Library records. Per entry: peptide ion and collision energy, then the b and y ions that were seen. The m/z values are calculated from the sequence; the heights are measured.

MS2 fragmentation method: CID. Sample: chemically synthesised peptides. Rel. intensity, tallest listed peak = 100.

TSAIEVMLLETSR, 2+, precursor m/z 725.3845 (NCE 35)
260.124   3 = b_3+
262.151   8 = y_2+
363.199   27 = y_3+
373.208   8 = b_4+
474.763   4 = y_8++
492.241   100 = y_4+
502.251   11 = b_5+
539.284   2 = y_9++
595.826   4 = y_10++
601.319   22 = b_6+
605.325   64 = y_5+
631.345   8 = y_11++
674.861   3 = y_12++
718.409   40 = y_6+
732.360   7 = b_7+
845.444   41 = b_8+
849.450   57 = y_7+
948.518   33 = y_8+
958.528   62 = b_9+
1077.561   36 = y_9+
1087.570   26 = b_10+
1188.618   21 = b_11+
1190.645   9 = y_10+
1261.682   7 = y_11+
1275.650   5 = b_12+

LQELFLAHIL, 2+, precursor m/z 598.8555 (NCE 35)
242.150   40 = b_2+
245.186   8 = y_2+
371.193   27 = b_3+
382.245   34 = y_3+
453.282   34 = y_4+
476.766   30 = b_8++
478.284   1 = y_8++
484.277   25 = b_4+
533.308   65 = b_9++
542.313   24 = y_9++
566.366   47 = y_5+
631.345   15 = b_5+
713.434   56 = y_6+
744.429   16 = b_6+
815.466   21 = b_7+
826.519   34 = y_7+
952.525   22 = b_8+
955.561   100 = y_8+
1065.609   5 = b_9+

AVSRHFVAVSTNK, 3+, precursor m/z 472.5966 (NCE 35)
171.113   4 = b_2+
258.145   2 = b_3+
261.156   2 = y_2+
274.656   1 = y_5++
276.156   5 = b_5++
349.690   53 = b_6++
359.708   5 = y_7++
362.203   4 = y_3+
399.224   75 = b_7++
414.246   6 = b_4+
433.243   6 = y_8++
434.743   47 = b_8++
449.235   28 = y_4+
484.277   14 = b_9++
501.772   1 = y_9++
527.793   5 = b_10++
548.304   31 = y_5+
551.305   34 = b_5+
578.317   2 = b_11++
579.823   2 = y_10++
619.341   100 = y_6+
623.339   47 = y_11++
635.339   14 = b_12++
672.873   3 = y_12++
698.373   15 = b_6+
718.409   21 = y_7+
797.442   6 = b_7+
865.478   2 = y_8+
868.479   3 = b_8+
967.547   2 = b_9+

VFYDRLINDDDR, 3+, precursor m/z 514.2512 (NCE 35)
175.119   3 = y_1+
247.144   8 = b_2+
290.146   2 = y_2+
397.713   2 = b_6++
405.173   1 = y_3+
454.255   4 = b_7++
566.273   4 = y_9++
626.304   1 = b_10++
634.243   7 = y_5+
647.805   100 = y_10++
721.339   14 = y_11++
794.420   2 = b_6+
907.504   1 = b_7+

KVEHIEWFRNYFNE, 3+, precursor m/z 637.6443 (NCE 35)
228.171   2 = b_2+
262.103   8 = y_2+
357.213   1 = b_3+
368.703   5 = b_6++
409.172   3 = y_3+
461.743   4 = b_7++
494.272   4 = b_4+
495.227   1 = y_7++
535.277   5 = b_8++
572.235   6 = y_4+
607.356   3 = b_5+
613.327   8 = b_9++
670.349   4 = b_10++
686.278   1 = y_5+
709.330   1 = y_10++
736.399   3 = b_6+
751.881   16 = b_11++
825.415   100 = b_12++
842.379   4 = y_6+
882.436   88 = b_13++
891.915   3 = y_13++
989.448   3 = y_7+
1175.527   2 = y_8+

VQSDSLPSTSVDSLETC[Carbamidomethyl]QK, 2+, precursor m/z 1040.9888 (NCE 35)
430.193   2 = b_4+
435.202   2 = y_3+
536.250   8 = y_4+
630.309   14 = b_6+
634.295   1 = y_11++
665.292   7 = y_5+
726.338   5 = y_13++
727.362   2 = b_7+
778.376   3 = y_6+
782.880   1 = y_14++
814.394   2 = b_8+
865.408   9 = y_7+
915.442   3 = b_9+
927.425   10 = y_17++
980.435   13 = y_8+
991.455   2 = y_18++
1002.474   1 = b_10+
1079.504   5 = y_9+
1101.542   2 = b_11+
1166.536   12 = y_10+
1216.569   3 = b_12+
1267.583   5 = y_11+
1354.615   4 = y_12+
1416.685   3 = b_14+
1451.668   100 = y_13+
1545.728   2 = b_15+
1564.752   4 = y_14+
1646.776   1 = b_16+
1651.784   3 = y_15+
1853.843   2 = y_17+

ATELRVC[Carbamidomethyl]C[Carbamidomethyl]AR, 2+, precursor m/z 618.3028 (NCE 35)
246.156   2 = y_2+
302.135   2 = b_3+
406.187   4 = y_3+
411.197   2 = y_6++
415.219   2 = b_4+
467.739   100 = y_7++
495.728   2 = b_8++
531.247   2 = b_9++
532.260   4 = y_8++
566.217   17 = y_4+
571.320   7 = b_5+
582.784   4 = y_9++
665.286   23 = y_5+
670.388   4 = b_6+
830.419   5 = b_7+
990.450   4 = b_8+
1061.487   10 = b_9+